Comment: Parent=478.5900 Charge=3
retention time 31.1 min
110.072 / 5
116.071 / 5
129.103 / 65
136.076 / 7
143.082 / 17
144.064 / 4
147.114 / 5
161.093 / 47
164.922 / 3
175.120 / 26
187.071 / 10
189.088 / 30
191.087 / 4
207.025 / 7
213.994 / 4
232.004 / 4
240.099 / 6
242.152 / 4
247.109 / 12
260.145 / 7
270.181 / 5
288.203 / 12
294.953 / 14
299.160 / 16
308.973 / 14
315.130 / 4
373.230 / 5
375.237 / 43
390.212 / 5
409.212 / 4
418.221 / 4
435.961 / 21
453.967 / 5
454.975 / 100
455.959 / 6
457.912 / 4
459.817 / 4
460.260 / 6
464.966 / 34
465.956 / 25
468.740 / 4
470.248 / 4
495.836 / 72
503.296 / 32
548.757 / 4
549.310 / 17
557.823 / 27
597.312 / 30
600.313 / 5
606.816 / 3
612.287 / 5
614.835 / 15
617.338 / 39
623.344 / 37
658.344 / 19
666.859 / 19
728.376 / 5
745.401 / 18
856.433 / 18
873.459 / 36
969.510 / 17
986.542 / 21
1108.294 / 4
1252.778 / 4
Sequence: TSMKIQQNQSIR
Certainty: high
PTMs: none | Formula: C58H104N20O20S | Calculated monoisotopic mass: 1432.7456 Da | Explained intensity: 48% | Backbone bonds with an ion: 11 of 11 | From protein: Rho-associated protein kinase 2 (ROCK2, O75116) | Protein's organism: Homo sapiens | Residues the ladder does not order: none
Peak assignments: 161.093: a2+, 175.120: y1+, 189.088: b2+, 242.152: internal IQ, 260.145: internal MK, 288.203: y2+, 373.230: internal MKI, 375.237: y3+, 460.260: internal SMKI, 503.296: y4+, 549.310: y9-NH3++, 557.823: y9++, 600.313: y5-NH3+, 614.835: y10-NH3++, 617.338: y5+, 623.344: y10++, 658.344: y11-NH3++, 666.859: y11++, 728.376: y6-NH3+, 745.401: y6+, 856.433: y7-NH3+, 873.459: y7+, 969.510: y8-NH3+, 986.542: y8+

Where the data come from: The sample derives from Homo sapiens. The protease here was trypsin. Fragmentation was done with HCD.